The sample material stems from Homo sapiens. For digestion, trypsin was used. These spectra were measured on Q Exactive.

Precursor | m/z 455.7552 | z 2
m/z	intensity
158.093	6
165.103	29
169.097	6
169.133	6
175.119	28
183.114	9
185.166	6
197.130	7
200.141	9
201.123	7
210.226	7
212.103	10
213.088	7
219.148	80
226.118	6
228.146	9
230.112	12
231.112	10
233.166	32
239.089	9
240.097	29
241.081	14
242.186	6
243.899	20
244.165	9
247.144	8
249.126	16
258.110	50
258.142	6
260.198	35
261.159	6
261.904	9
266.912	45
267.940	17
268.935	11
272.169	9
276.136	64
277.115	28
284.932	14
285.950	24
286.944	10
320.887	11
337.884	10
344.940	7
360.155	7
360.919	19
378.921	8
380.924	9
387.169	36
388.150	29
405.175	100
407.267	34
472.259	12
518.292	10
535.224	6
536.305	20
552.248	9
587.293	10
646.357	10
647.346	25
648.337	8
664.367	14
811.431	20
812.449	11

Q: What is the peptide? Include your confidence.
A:
#1 VFQEFIK 99%

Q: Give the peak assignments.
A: y2 at 260.198 | y3 at 407.267 | y4 at 536.305 | y5 at 664.367 | y6 at 811.431 | b2 at 247.144 | y2-H2O at 242.186 | y4-H2O at 518.292 | y5-H2O at 646.357 | y5-NH3 at 647.346 | a2 at 219.148 | internal FQE-H2O at 387.169 | internal FQE at 405.175 | internal FQEF at 552.248

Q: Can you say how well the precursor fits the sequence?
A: Compared with the calculated m/z (455.7553), the error amounts to -0.2 ppm.

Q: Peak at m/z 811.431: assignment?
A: m/z 811.431 is assigned as y6, that is, the last 6 residues (FQEFIK), charge 1+.

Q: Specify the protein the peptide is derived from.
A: Annexin A6 (ANXA6, P08133), residues 562 to 568.